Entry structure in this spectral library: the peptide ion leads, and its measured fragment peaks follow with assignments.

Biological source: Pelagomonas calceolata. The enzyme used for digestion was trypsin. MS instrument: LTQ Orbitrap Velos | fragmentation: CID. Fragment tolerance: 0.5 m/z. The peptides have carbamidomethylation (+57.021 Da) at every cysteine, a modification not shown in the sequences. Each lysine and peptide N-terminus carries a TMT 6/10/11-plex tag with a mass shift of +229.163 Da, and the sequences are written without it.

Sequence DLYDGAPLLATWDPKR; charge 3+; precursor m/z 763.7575
315.2[100%] (y3(2+))
777.7[97%] (y12(2+))
1066.9[89%]
1068.0[84%]
736.4[83%] (b4)
629.5[72%] (y3)
713.7[65%] (y10(2+))
864.5[61%] (b6)
622.9[55%]
916.9[54%] (y14(2+))
973.3[32%] (y15(2+))
630.6[29%] (y3 13C)
865.4[29%] (b6 13C)
835.4[29%] (y13(2+))
737.5[28%] (b4 13C)
716.4[28%]
1074.7[27%] (b8)
345.2[26%] (b1)
1031.7[26%] (y6)
715.5[25%]
1660.9[24%] (b13)
725.5[24%]
612.4[23%] (y3-17)
1057.8[23%]
793.4[23%] (b5)
1661.9[22%] (b13 13C)
458.3[22%] (b2)
623.7[21%]
1066.0[21%]
974.2[20%]
472.3[19%]
569.4[19%]
621.3[19%] (b3)
516.3[18%] (y6(2+))
1030.6[16%]
473.4[16%]
782.5[16%]
718.9[15%]
586.3[15%]
1075.6[15%] (b8 13C)
Estimated confidence: firm, 99%